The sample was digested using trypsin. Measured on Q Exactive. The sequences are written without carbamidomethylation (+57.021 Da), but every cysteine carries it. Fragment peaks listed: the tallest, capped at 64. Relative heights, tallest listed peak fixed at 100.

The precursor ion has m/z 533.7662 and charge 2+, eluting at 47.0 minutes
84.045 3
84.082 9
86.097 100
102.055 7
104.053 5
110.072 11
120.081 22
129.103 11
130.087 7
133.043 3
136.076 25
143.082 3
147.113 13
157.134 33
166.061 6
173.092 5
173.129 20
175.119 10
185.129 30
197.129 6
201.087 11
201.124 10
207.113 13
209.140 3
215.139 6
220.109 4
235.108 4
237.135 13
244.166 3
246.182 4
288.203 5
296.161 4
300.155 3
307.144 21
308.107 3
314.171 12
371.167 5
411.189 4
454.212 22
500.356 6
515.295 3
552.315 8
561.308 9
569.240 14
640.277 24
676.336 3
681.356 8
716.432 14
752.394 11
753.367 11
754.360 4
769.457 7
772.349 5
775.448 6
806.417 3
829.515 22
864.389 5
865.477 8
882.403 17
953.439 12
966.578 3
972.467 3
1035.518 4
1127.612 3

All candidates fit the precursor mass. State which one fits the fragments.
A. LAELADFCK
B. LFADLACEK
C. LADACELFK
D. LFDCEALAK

Option A: LAELADFCK. Counting the matched b and y ions gives 10 for A, 2 for B, 5 for C and 2 for D.

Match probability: 99%
Ions assigned:
84.045: immonium E-H2O
84.082: immonium K-NH3
86.097: immonium L/I
102.055: immonium E
120.081: immonium F
129.103: y1-H2O
130.087: y1-NH3
133.043: immonium C(cam)
147.113: y1
157.134: a2
173.092: AE-CO internal
185.129: b2
201.087: AE internal
296.161: b3-H2O
300.155: LAD internal
307.144: y2
308.107: FC internal
314.171: b3
454.212: y3
569.240: y4
640.277: y5
753.367: y6
864.389: y7-H2O
882.403: y7
953.439: y8
Further peaks fit a co-eluting peptide: VHITDLVLR, charge 2, m/z 533.33; its peaks: y1 175.119, b2 237.135, y2 288.203, y4 500.356, y6 716.432, y7 829.515, y8 966.578